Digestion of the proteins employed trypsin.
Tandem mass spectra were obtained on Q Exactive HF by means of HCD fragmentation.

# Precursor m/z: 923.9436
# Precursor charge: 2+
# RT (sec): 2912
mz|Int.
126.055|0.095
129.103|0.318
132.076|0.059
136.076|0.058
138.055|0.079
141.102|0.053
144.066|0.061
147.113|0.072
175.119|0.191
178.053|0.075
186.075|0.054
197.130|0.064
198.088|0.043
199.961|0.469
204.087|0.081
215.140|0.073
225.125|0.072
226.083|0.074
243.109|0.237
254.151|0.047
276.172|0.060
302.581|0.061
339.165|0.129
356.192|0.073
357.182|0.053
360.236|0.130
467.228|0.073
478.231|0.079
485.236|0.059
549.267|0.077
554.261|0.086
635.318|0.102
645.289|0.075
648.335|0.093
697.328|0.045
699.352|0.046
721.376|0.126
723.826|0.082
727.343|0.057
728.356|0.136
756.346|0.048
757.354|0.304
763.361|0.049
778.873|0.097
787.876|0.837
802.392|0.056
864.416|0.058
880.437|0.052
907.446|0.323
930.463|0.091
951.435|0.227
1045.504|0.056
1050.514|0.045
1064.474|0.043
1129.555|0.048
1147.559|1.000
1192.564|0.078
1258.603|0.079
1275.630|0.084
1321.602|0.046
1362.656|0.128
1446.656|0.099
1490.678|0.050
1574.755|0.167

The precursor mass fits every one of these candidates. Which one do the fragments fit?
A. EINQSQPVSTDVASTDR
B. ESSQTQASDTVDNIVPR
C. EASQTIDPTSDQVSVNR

Candidate A. Matched b and y fragment ions: 14 for A, 1 for B and 1 for C.

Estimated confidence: near certain
Labelled peaks: 175.12 [y1] | 215.14 [a2] | 225.13 [b2-18] | 339.17 [b3-18] | 356.19 [int(INQ)] | 357.18 [b3] | 467.23 [b4-18] | 478.23 [y4] | 485.24 [b4] | 549.27 [y5] | 554.26 [b5-18] | 648.34 [y6] | 763.36 [y7] | 864.42 [y8] | 951.44 [y9] | 1050.51 [y10] | 1129.56 [y11-18] | 1147.56 [y11] | 1258.60 [y12-17] | 1275.63 [y12] | 1362.66 [y13] | 1490.68 [y14]